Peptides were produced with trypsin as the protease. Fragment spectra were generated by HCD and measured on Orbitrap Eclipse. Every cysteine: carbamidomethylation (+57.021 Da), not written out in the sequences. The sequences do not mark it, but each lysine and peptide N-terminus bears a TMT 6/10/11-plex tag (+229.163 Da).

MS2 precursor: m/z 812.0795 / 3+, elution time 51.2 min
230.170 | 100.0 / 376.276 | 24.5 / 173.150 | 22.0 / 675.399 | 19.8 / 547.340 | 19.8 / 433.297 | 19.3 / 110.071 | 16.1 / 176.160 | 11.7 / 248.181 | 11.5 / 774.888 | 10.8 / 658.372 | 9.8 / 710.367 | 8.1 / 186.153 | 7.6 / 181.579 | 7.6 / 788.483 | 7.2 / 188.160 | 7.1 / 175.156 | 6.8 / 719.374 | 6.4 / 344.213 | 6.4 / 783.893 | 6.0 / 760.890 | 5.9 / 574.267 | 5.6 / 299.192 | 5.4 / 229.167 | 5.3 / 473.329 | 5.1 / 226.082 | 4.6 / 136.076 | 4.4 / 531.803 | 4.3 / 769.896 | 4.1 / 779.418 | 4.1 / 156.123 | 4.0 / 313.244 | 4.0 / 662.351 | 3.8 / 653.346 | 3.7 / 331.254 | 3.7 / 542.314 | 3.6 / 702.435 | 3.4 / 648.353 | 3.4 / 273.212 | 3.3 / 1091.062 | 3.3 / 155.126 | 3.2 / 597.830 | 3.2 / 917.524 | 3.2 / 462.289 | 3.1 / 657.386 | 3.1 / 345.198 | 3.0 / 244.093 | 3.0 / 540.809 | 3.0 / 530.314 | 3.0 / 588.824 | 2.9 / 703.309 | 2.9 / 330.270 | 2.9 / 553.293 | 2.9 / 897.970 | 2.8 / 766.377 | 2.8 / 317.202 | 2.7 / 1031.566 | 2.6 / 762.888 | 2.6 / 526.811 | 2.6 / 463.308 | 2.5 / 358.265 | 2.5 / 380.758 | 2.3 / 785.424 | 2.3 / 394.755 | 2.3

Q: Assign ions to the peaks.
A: 376.28 = y1 +K, 433.30 = y2 +G, 547.34 = y3 +N, 675.40 = y4 +Q, 788.48 = y5 +I, 917.52 = y6 +E, 1031.57 = y7 +N, 358.27 = y1-18, 530.31 = y3-17, 657.39 = y4-18, 658.37 = y4-17, 531.80 = b5-98^2+, 588.82 = b6-98^2+, 653.35 = b7-98^2+, 710.37 = b8-98^2+, 774.89 = b9-98^2+, 779.42 = precursor-98^3+, 136.08 = Imm-Y, 230.17 = intact tag

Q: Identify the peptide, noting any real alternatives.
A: S(ph)NKYENENEIQNGK (very high)